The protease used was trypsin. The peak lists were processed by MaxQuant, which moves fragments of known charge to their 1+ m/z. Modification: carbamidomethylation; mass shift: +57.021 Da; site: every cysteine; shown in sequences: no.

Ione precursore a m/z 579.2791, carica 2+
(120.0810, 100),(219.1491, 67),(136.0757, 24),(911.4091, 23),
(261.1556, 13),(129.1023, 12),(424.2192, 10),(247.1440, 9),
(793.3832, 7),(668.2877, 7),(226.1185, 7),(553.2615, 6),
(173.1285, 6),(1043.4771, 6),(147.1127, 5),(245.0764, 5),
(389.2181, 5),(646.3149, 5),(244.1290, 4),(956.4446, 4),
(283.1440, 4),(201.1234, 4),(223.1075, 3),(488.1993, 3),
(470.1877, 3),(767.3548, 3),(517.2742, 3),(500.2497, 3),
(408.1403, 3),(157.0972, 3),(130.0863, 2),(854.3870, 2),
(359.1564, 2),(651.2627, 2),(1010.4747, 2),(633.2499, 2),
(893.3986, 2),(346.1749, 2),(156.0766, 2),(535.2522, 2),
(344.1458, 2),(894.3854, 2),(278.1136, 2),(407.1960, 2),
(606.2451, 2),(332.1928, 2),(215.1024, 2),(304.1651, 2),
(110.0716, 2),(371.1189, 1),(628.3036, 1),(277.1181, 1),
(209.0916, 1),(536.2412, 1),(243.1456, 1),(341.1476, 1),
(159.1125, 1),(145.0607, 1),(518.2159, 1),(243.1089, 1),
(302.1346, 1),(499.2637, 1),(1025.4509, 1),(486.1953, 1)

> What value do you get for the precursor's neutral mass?
1156.544 Da [(m/z − 1.00728) × 2].

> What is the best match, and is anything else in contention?
FVGSVDEYNK (prob. 0.99)

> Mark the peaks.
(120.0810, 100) imm F,(219.1491, 67) a2+,(136.0757, 24) imm Y,(911.4091, 23) y8+,
(261.1556, 13) y2+,(129.1023, 12) y1-H2O+,(424.2192, 10) y3+,(247.1440, 9) b2+,
(793.3832, 7) ?,(668.2877, 7) y5+,(226.1185, 7) ?,(553.2615, 6) y4+,
(173.1285, 6) ?,(1043.4771, 6) ?,(147.1127, 5) y1+,(245.0764, 5) int(DE),
(389.2181, 5) ?,(646.3149, 5) ?,(244.1290, 4) y2-NH3+,(956.4446, 4) ?,
(283.1440, 4) ?,(201.1234, 4) ?,(223.1075, 3) ?,(488.1993, 3) ?,
(470.1877, 3) ?,(767.3548, 3) y6+,(517.2742, 3) ?,(500.2497, 3) ?,
(408.1403, 3) int(DEY),(157.0972, 3) int(VG),(130.0863, 2) y1-NH3+,(854.3870, 2) y7+,
(359.1564, 2) int(GSVD),(651.2627, 2) y5-NH3+,(1010.4747, 2) y9+,(633.2499, 2) ?,
(893.3986, 2) y8-H2O+,(346.1749, 2) ?,(156.0766, 2) ?,(535.2522, 2) y4-H2O+,
(344.1458, 2) int(VDE),(894.3854, 2) y8-NH3+,(278.1136, 2) int(YN),(407.1960, 2) y3-NH3+,
(606.2451, 2) ?,(332.1928, 2) ?,(215.1024, 2) int(VD),(304.1651, 2) b3+,
(110.0716, 2) ?,(371.1189, 1) ?,(628.3036, 1) ?,(277.1181, 1) ?,
(209.0916, 1) ?,(536.2412, 1) ?,(243.1456, 1) y2-H2O+,(341.1476, 1) ?,
(159.1125, 1) ?,(145.0607, 1) int(GS),(518.2159, 1) ?,(243.1089, 1) ?,
(302.1346, 1) int(SVD),(499.2637, 1) ?,(1025.4509, 1) ?,(486.1953, 1) ?